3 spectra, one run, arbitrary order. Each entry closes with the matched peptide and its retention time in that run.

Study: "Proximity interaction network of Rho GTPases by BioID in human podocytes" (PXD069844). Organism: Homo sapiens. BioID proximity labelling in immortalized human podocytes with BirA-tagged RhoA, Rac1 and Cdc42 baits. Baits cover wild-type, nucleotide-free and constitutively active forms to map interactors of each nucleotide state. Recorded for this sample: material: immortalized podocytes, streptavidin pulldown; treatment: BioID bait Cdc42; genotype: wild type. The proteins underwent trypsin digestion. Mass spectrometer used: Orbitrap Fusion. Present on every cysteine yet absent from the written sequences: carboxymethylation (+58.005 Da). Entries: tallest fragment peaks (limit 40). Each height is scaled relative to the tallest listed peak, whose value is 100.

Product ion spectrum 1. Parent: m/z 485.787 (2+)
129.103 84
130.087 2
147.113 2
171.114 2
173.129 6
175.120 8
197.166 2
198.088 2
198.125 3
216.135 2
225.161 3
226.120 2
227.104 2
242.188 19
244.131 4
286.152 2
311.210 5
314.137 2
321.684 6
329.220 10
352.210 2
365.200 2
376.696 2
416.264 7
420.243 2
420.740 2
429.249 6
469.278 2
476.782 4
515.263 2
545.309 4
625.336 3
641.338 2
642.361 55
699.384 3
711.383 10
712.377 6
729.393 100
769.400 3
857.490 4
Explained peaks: y1 +R 175.120 | y3 +IQ 416.264 | y4 +E 545.309 | y5 +P 642.361 | y5^2 321.684 | y6 +S 729.393 | y6^2 365.200 | y7 +K 857.490 | y7^2 429.249 | b2 +LK 242.188 | b3 +S 329.220 | y2-NH3 286.152 | y5-NH3 625.336 | y6-H2O 711.383 | y7-H2O^2 420.243 | y7-NH3^2 420.740 | b2-NH3 225.161 | b3-H2O 311.210 | precursor-H2O^2 476.782 | internal-KS-H2O 198.125 | internal-KS 216.135 | internal-PE 227.104 | internal-SPE 314.137
Proposed sequence: LKSPEIQR - very high, 99%
RT (min): 44.2

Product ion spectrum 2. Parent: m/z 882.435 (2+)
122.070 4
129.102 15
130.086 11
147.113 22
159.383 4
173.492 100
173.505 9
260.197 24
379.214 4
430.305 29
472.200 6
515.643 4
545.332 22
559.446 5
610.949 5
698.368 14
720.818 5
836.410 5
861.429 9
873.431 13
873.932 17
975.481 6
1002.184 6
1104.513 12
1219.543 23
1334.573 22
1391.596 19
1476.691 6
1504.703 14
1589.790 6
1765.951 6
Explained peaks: y1 +K 147.113 | y2 +I 260.197 | y4 +GI 430.305 | y5 +N[+0.9840] 545.332 | b4 472.200 | b6 +II 698.368 | b7 +Y 861.429 | b8 +N 975.481 | b9 +E 1104.513 | b10 +D 1219.543 | b11 +N[+0.9840] 1334.573 | b12 +G 1391.596 | y1-H2O 129.102 | y1-NH3 130.086 | precursor-H2O^2 873.431 | precursor-NH3^2 873.932
Proposed sequence: RGPCIIYNEDN[+0.9840]GIIK - very high, 99%
RT (min): 90.3

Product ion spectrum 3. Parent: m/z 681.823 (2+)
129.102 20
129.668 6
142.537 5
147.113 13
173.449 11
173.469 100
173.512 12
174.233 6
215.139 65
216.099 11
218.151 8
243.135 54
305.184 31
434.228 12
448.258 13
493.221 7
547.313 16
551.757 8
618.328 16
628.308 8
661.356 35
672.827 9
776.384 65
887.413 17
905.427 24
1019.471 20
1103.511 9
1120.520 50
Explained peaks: y1 +K 147.113 | y2 +A 218.151 | y3 +S 305.184 | y4 +E 434.228 | y5 +L 547.313 | y6 +N 661.356 | y7 +N[+0.9840] 776.384 | y8 +E 905.427 | y9 +N 1019.471 | y10 +T 1120.520 | b2 +IE 243.135 | y1-H2O 129.102 | y8-H2O 887.413 | y10-H2O^2 551.757 | a2 215.139 | precursor-H2O^2 672.827 | internal-TN 216.099
Proposed sequence: IETNEN[+0.9840]NLESAK - high, 90%; or IETNENN[+0.9840]LESAK - very low, 5%
Positional isomers that this scan does not fully resolve.
RT (min): 47.4